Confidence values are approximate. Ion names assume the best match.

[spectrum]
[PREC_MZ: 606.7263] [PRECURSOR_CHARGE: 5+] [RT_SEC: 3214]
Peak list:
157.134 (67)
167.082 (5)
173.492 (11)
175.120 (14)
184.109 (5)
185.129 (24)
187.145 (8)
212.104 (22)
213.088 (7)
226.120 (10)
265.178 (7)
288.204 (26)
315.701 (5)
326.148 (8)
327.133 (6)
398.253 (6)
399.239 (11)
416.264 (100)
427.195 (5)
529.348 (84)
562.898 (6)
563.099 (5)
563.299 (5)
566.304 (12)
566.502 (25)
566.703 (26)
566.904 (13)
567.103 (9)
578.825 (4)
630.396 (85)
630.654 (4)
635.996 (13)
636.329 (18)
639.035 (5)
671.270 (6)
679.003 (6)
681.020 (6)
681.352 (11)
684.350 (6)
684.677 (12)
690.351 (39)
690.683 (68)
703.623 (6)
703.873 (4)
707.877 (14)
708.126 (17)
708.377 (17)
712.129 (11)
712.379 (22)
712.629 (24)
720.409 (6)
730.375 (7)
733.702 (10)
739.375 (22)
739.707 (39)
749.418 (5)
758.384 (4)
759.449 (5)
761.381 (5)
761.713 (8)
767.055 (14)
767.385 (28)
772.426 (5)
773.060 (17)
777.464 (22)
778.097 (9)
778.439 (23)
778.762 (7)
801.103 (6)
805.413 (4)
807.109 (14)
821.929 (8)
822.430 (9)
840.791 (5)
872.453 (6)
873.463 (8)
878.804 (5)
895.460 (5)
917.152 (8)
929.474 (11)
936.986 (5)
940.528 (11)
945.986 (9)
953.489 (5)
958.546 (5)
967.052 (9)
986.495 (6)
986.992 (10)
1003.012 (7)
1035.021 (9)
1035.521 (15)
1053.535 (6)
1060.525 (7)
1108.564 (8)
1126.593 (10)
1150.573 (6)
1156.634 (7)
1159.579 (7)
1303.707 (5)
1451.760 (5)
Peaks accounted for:
y1+: 175.120
y2+: 288.204
y3+: 416.264
y4+: 529.348
y4++: 265.178
y5+: 630.396
y5++: 315.701
y6+: 777.464
y7+: 940.528
y9+: 1126.593
y12+: 1451.760
y16++: 967.052
y20+++: 778.097
y21+++: 807.109
y22+++: 840.791
y23+++: 878.804
b2+: 185.129
y3-H2O+: 398.253
y3-NH3+: 399.239
y6-H2O+: 759.449
y16-NH3++: 958.546
a2+: 157.134
internal-PNN: 326.148
internal-PNNT: 427.195
Best hit: ALPNNTSSSPQPKKKPLDGEYFTLQIR (confident)
Calculated mass: 3028.5982 Da | Matched intensity: 38% | Bonds covered: 15 of 26 | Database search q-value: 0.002 | Protein: Cellular tumor antigen p53 (TP53, P04637) | Organism: Homo sapiens | Observed mass: 3028.595 Da | Order not fixed by the main ion series: A1-L2, P3-N4, S8-Q11, P12-K15, P16-D18, G19-E20

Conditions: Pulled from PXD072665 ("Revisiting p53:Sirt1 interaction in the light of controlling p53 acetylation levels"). The sample was taken from Homo sapiens. The sample: material: recombinant acetylated p53 with Sirt1; genotype: p53 wild type (tetrameric), acetylated by p300; treatment: Sirt1 deacetylation with NAD+; time: 0 min after Sirt1 addition; extract: ArgC digest. Precursor fragmentation: HCD.